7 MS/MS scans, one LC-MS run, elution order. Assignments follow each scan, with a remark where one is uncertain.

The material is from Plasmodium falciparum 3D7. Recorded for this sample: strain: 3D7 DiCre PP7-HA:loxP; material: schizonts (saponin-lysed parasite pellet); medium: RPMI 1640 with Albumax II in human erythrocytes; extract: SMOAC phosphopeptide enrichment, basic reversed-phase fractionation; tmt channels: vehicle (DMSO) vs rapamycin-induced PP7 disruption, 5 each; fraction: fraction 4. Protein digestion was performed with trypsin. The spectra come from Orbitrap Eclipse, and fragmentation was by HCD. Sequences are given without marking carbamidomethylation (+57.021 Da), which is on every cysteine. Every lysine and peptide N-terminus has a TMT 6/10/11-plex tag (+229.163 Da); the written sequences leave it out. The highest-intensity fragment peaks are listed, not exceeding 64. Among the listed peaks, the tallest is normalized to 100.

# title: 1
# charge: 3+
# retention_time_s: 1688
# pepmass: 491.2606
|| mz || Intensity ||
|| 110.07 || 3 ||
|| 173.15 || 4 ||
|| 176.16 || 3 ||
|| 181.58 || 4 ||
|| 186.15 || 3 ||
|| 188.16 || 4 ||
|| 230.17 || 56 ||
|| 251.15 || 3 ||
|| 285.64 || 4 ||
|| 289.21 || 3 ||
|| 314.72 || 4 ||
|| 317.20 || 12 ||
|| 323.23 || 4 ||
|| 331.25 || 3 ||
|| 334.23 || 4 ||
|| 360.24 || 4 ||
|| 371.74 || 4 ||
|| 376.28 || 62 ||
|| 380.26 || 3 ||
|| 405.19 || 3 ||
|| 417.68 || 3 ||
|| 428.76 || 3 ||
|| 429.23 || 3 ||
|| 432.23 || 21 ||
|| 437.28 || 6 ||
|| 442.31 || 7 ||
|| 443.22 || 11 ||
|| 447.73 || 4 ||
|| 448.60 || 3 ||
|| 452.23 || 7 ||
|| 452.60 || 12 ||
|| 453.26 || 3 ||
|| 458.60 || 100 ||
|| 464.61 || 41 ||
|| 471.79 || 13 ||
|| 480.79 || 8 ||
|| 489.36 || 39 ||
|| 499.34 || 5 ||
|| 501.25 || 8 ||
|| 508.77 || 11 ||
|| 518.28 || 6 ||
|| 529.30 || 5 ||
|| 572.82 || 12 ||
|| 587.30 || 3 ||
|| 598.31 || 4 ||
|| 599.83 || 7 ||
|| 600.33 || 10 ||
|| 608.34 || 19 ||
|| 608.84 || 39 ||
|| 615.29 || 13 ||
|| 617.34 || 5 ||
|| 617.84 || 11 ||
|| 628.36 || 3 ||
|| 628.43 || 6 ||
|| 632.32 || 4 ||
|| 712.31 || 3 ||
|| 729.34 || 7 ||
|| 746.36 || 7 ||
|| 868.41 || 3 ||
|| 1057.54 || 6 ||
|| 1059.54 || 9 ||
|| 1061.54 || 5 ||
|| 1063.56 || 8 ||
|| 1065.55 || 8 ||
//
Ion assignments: 376.28 (y1+ +K); 489.36 (y2+ +L); 323.23 (y3++ +R); 380.26 (y4++ +N); 437.28 (y5++ +N); 317.20 (b1+ +S); 432.23 (b2+ +D); 628.43 (y3-NH3+); 314.72 (y3-NH3++); 371.74 (y4-NH3++); 428.76 (y5-NH3++); 471.79 (y6-H3PO4++); 529.30 (y7-H3PO4++); 501.25 (b3-H3PO4+); 615.29 (b4-H3PO4+); 729.34 (b5-H3PO4+); 443.22 (b6-H3PO4++); 289.21 (a1+); 458.60 (precursor-H3PO4+++); 230.17 (intact tag)
Candidate sequences: {"SDS[Phospho]NNRLK": "very strong"}
Mods: phosphorylation on S3
Molecular formula: C52[13C]8H105N16[15N]2O22P
Mass error: +0.1 ppm
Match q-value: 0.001
Organism: Plasmodium falciparum
Measured neutral mass: 1470.760 Da

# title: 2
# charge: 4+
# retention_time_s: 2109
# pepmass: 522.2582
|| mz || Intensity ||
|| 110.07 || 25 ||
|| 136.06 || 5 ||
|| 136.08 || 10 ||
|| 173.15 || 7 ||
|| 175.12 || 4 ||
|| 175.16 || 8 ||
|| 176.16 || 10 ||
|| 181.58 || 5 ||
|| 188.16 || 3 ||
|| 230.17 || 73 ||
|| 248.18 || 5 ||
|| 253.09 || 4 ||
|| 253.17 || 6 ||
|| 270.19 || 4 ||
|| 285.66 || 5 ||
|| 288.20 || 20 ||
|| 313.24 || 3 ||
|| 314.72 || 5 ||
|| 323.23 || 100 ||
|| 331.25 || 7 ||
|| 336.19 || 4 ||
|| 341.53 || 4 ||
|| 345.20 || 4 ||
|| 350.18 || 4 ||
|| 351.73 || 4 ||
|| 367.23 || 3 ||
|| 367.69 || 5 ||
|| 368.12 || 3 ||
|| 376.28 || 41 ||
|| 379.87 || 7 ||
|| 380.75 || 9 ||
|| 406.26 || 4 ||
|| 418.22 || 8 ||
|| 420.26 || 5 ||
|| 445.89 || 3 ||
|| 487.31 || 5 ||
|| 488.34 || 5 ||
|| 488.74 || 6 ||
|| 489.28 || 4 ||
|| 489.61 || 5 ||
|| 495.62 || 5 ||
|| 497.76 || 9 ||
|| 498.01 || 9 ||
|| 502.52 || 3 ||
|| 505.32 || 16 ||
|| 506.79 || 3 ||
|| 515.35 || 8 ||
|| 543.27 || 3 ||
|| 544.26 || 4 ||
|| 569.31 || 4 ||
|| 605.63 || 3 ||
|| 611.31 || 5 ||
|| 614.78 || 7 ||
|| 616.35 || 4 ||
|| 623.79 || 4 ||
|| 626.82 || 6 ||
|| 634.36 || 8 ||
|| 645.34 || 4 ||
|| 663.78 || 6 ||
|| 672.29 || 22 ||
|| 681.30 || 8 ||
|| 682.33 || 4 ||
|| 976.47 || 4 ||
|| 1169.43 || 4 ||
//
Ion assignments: 376.28 (y1+ +K); 323.23 (y3++ +IR); 380.75 (y4++ +D); 506.79 (y6++ +HD); 645.34 (y8++ +YN); 515.35 (y2-NH3+); 314.72 (y3-NH3++); 285.66 (b3-H3PO4++); 350.18 (b4-H3PO4++); 976.47 (b6-H3PO4+); 488.74 (b6-H3PO4++); 614.78 (b8-H3PO4++); 672.29 (b9-H3PO4++); 497.76 (precursor-H3PO4++++); 253.09 (int. HD); 270.19 (int. IR); 368.12 (int. HDD); 110.07 (imm. H); 136.08 (imm. Y); 230.17 (intact tag); 498.01 (precursor-H3PO4++++ isotope)
Candidate sequences: {"S[Phospho]RDEYNHDDIRK": "very strong"}
Mods: phosphorylation on S1
Molecular formula: C79[13C]8H139N24[15N]2O31P
Mass error: -0.4 ppm
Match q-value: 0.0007
Organism: Plasmodium falciparum
Measured neutral mass: 2085.004 Da

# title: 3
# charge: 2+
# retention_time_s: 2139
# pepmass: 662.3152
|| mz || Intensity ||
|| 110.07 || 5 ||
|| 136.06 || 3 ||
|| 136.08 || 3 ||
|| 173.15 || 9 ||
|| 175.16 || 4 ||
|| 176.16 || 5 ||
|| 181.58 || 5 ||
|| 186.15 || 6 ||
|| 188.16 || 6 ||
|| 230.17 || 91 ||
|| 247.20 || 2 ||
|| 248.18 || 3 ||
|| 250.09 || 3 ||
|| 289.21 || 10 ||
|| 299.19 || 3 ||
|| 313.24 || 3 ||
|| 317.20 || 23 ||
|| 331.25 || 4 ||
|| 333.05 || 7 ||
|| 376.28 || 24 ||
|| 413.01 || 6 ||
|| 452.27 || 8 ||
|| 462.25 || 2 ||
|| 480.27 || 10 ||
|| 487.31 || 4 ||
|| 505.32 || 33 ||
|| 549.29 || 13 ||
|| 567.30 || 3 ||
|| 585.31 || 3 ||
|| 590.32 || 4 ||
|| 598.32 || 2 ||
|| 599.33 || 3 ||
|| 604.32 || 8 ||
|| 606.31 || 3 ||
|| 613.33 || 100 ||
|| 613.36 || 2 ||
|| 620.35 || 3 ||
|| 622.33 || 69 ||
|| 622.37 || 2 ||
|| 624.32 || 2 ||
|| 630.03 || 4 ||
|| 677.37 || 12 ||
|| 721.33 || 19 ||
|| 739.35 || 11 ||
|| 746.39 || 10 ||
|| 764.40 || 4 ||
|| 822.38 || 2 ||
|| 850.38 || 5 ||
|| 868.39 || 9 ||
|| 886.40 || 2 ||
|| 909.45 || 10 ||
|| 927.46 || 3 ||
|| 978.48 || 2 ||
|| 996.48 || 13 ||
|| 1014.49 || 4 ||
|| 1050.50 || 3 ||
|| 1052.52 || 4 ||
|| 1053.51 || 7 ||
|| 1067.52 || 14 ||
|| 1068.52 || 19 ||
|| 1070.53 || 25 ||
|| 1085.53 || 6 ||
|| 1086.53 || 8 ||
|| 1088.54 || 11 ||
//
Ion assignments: 376.28 (y1+ +K); 505.32 (y2+ +E); 620.35 (y3+ +D); 677.37 (y4+ +G); 317.20 (b1+ +S); 480.27 (b2+ +Y); 487.31 (y2-H2O+); 746.39 (y5-H3PO4+); 909.45 (y6-H3PO4+); 462.25 (b2-H2O+); 549.29 (b3-H3PO4+); 606.31 (b4-H3PO4+); 721.33 (b5-H3PO4+); 850.38 (b6-H3PO4+); 289.21 (a1+); 452.27 (a2+); 613.33 (precursor-H3PO4++); 136.08 (imm. Y); 230.17 (intact tag)
Candidate sequences: {"SYS[Phospho]GDEK": "very strong"}
Mods: phosphorylation on S3
Molecular formula: C48[13C]8H89N10[15N]2O22P
Mass error: -0.2 ppm
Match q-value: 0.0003
Organism: Plasmodium falciparum
Measured neutral mass: 1322.616 Da

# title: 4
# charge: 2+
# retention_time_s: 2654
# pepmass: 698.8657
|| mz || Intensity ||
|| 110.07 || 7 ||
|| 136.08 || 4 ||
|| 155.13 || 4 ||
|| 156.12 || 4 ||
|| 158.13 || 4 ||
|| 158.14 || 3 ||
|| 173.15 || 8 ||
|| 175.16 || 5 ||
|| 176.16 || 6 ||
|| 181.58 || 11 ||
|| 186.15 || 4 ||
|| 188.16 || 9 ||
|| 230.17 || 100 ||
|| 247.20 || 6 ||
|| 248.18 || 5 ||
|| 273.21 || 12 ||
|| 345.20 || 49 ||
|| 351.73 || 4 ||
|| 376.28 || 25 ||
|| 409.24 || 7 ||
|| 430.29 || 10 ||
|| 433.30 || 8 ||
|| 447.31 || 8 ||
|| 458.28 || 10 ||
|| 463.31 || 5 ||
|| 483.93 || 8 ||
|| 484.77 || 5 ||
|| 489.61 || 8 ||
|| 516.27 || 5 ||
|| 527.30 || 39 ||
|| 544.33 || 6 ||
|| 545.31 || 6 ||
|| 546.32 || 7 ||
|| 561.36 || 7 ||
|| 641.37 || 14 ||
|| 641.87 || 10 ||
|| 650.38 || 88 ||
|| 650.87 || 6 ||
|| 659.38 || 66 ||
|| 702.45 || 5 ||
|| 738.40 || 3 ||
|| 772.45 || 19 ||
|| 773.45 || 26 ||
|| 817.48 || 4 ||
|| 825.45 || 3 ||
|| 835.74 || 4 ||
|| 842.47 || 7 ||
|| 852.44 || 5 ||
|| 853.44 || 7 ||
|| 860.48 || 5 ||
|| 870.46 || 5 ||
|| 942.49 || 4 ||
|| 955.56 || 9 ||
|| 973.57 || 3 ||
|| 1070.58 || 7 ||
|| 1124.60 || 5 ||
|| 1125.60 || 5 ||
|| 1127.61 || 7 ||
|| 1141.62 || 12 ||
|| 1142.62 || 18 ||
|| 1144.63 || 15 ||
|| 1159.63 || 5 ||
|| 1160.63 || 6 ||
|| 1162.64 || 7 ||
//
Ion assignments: 376.28 (y1+ +K); 447.31 (y2+ +A); 561.36 (y3+ +N); 772.45 (y5+ +PN); 345.20 (b1+ +D); 458.28 (b2+ +I); 544.33 (y3-NH3+); 527.30 (b3-H3PO4+); 738.40 (b5-H3PO4+); 852.44 (b6-H3PO4+); 430.29 (a2+); 230.17 (intact tag)
Candidate sequences: {"DIS[Phospho]PNNAK": "very strong"}
Mods: phosphorylation on S3
Molecular formula: C51[13C]8H100N13[15N]2O21P
Mass error: +0.3 ppm
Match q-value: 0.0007
Organism: Plasmodium falciparum
Measured neutral mass: 1395.717 Da

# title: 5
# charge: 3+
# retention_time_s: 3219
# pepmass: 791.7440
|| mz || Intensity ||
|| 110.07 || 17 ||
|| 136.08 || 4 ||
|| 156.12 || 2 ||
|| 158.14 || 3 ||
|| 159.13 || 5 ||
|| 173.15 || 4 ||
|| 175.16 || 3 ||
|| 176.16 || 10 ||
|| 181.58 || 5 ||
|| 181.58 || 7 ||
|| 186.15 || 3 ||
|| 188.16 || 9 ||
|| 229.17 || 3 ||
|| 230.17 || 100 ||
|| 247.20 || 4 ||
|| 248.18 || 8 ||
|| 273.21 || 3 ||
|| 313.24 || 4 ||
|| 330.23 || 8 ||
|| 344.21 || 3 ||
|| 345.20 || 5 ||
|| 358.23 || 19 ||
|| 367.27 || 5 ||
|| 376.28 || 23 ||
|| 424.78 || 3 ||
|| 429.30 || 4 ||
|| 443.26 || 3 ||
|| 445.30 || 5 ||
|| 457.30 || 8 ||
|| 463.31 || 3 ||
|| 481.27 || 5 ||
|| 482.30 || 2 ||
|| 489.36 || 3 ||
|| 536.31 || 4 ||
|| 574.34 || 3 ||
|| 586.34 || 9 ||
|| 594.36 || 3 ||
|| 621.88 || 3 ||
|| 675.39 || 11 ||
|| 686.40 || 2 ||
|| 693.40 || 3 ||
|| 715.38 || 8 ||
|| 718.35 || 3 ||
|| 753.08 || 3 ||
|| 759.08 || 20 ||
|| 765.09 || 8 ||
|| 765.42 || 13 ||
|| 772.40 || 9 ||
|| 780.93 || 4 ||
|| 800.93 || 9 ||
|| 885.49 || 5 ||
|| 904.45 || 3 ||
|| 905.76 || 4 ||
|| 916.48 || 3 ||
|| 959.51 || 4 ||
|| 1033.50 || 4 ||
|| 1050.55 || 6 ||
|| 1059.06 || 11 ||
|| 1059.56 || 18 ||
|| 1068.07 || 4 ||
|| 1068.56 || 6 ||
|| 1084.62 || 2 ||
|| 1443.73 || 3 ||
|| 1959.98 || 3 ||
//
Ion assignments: 376.28 (y1+ +K); 463.31 (y2+ +S); 358.23 (b1+ +Q); 457.30 (b2+ +V); 586.34 (b3+ +E); 715.38 (b4+ +E); 772.40 (b5+ +G); 885.49 (b6+ +I); 621.88 (b7++ +K); 686.40 (b8++ +E); 800.93 (b10++ +ND); 445.30 (y2-H2O+); 574.34 (y3-H2O+); 675.39 (y4-H3PO4+); 904.45 (y6-H3PO4+); 1033.50 (y7-H3PO4+); 780.93 (y10-H3PO4++); 959.51 (y13-H3PO4++); 330.23 (a1+); 429.30 (a2+); 759.08 (precursor-H3PO4+++); 230.17 (intact tag)
Candidate sequences: {"QVEEGIKENDT[Phospho]ESK": "weak", "QVEEGIKENDTES[Phospho]K": "weak"}
These differ only in where the modification sits.
Organism: Plasmodium falciparum
Measured neutral mass: 2372.210 Da

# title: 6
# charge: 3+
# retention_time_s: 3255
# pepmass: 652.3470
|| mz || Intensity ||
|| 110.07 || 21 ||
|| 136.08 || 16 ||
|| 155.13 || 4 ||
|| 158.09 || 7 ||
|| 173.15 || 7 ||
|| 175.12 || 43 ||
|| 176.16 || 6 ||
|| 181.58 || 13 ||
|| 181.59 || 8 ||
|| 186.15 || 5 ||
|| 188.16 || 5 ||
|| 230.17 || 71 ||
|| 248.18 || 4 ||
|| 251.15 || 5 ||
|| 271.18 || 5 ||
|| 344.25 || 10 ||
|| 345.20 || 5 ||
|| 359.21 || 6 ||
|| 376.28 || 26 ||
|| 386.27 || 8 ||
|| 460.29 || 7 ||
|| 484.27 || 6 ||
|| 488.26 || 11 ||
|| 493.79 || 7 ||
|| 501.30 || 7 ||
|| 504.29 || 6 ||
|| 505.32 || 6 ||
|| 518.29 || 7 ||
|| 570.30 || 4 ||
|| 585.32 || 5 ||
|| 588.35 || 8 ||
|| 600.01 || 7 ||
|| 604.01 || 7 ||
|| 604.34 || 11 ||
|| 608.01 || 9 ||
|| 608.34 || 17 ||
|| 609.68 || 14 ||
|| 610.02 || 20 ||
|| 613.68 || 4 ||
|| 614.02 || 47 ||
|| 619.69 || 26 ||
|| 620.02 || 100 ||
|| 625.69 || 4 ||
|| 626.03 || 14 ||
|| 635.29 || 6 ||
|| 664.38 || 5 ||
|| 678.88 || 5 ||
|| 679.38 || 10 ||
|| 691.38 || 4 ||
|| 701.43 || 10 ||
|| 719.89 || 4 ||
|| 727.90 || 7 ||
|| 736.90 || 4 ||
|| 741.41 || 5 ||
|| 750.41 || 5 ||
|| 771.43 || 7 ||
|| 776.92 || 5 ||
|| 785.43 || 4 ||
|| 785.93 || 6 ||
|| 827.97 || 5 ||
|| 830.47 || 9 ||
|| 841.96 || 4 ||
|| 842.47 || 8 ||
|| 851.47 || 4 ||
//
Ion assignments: 175.12 (y1+ +R); 460.29 (y4+ +TAI); 588.35 (y5+ +Q); 701.43 (y6+ +I); 830.47 (y7+ +E); 493.79 (y8++ +R); 386.27 (b1+ +R); 501.30 (b2+ +D); 251.15 (b2++); 158.09 (y1-NH3+); 271.18 (y2-NH3+); 678.88 (y12-H3PO4++); 484.27 (b2-NH3+); 585.32 (b3-NH3+); 785.43 (b5-NH3+); 619.69 (precursor-H3PO4+++); 230.17 (intact tag)
Candidate sequences: {"RDTLSS[Phospho]REIQTAIR": "weak", "RDTLS[Phospho]SREIQTAIR": "weak", "RDT[Phospho]LSSREIQTAIR": "very weak"}
These differ only in where the modification sits.
Organism: Plasmodium falciparum
Measured neutral mass: 1954.019 Da

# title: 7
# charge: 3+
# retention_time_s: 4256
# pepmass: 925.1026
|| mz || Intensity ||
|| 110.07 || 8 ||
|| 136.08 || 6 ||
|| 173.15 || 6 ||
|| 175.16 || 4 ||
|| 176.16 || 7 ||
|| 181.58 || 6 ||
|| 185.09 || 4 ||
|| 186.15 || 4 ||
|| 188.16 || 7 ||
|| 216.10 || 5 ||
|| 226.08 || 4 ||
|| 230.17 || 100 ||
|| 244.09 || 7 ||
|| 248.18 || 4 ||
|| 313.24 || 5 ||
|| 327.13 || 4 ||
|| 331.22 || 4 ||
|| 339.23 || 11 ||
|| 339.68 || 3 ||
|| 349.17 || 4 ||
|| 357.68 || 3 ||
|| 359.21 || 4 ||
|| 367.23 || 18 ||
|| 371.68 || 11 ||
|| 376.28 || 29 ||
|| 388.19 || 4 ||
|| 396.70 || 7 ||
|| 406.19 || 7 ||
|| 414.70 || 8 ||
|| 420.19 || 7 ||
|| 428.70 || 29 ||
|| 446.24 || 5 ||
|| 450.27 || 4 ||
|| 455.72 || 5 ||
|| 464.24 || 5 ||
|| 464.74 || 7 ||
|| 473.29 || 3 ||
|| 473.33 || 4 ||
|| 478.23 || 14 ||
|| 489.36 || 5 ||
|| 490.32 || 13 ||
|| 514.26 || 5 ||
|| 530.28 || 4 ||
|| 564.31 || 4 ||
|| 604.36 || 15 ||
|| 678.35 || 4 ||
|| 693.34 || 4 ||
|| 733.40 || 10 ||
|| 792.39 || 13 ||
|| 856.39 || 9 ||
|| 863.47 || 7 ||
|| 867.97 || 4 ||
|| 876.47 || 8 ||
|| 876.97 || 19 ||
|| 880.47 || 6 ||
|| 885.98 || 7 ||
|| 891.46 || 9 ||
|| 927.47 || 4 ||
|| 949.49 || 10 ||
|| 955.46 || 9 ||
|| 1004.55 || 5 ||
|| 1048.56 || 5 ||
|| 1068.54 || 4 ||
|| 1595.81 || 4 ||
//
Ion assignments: 376.28 (y1+ +K); 490.32 (y2+ +N); 604.36 (y3+ +N); 733.40 (y4+ +E); 880.47 (y5+ +F); 367.23 (b1+ +H); 514.26 (b2+ +M[Oxidation]); 371.68 (b4++ +NN); 856.39 (b5+ +N); 428.70 (b5++); 955.46 (b6+ +V); 478.23 (b6++); 1068.54 (b7+ +I); 473.29 (y2-NH3+); 949.49 (y6-H3PO4+); 1048.56 (y7-H3PO4+); 450.27 (b2-CH4SO+); 564.31 (b3-CH4SO+); 678.35 (b4-CH4SO+); 792.39 (b5-CH4SO+); 420.19 (b5-NH3++); 891.46 (b6-CH4SO+); 1004.55 (b7-CH4SO+); 339.23 (a1+); 927.47 (a6+); 110.07 (imm. H); 230.17 (intact tag)
Candidate sequences: {"HM[Oxidation]NNNVINETTNVS[Phospho]FENNK": "very strong"}
Mods: oxidation on M2 and phosphorylation on S14
Molecular formula: C107[13C]8H184N31[15N]2O42PS
Mass error: -3.0 ppm
Organism: Plasmodium falciparum
Measured neutral mass: 2772.286 Da